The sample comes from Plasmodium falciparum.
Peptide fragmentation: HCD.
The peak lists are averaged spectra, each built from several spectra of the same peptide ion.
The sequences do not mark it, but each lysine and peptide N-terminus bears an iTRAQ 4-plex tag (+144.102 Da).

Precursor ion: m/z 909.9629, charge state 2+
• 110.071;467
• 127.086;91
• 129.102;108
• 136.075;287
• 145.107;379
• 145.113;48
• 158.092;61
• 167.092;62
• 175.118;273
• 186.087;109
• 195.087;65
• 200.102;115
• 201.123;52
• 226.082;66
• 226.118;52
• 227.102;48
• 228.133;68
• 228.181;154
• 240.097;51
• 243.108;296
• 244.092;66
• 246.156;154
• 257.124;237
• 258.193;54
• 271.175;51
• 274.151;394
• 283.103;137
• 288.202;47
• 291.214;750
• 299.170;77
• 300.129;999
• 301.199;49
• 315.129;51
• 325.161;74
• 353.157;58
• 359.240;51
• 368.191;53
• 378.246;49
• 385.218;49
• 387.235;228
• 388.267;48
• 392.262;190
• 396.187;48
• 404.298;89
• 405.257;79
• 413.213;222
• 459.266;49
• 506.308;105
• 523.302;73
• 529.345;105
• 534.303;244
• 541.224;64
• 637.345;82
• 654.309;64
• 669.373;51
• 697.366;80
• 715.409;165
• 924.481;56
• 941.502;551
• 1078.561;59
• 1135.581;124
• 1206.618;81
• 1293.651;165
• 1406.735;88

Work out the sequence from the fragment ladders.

The precursor at m/z 909.9629, charge 2+, has a neutral mass of 1817.911 Da.

y series from the C-terminal end, starting value H2O + H+ (19.018):
y1 291.214: +272.196 = K(+144.10)
y2 392.262: +101.048 = T
y3 523.302: +131.040 = M
y4 637.345: +114.043 = N
Mass difference, last y ion to MH+: 1181.57 = a gap, left open

Series: b; read from: N-terminus; start: a proton (1.007):
b1 274.151: +273.144 = E with the terminal +144.10
b2 387.235: +113.084 = L/I
b3 534.303: +147.068 = F
b4 697.366: +163.063 = Y

Given the precursor mass, the b ion at 697.366 and the y ion at 637.345 break bonds that are 485.21 apart: a gap, left open

From these steps alone: ELFY(485.21 Da)NMTK. Any L could be I.

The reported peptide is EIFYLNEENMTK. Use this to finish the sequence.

LNEE accounts for the 485.21 gap (calc. 485.212).
Calculated mass 1817.911 Da; observed 1817.911 Da.

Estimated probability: 0.99
Annotation: immonium Y at 136.08; whole tag at 145.11; a1 at 246.16; b1 at 274.15; y1 at 291.21; a2 at 359.24; b2 at 387.24; y2 at 392.26; a3 at 506.31; y3 at 523.30; b3 at 534.30; y4 at 637.35; a4 at 669.37; b4 at 697.37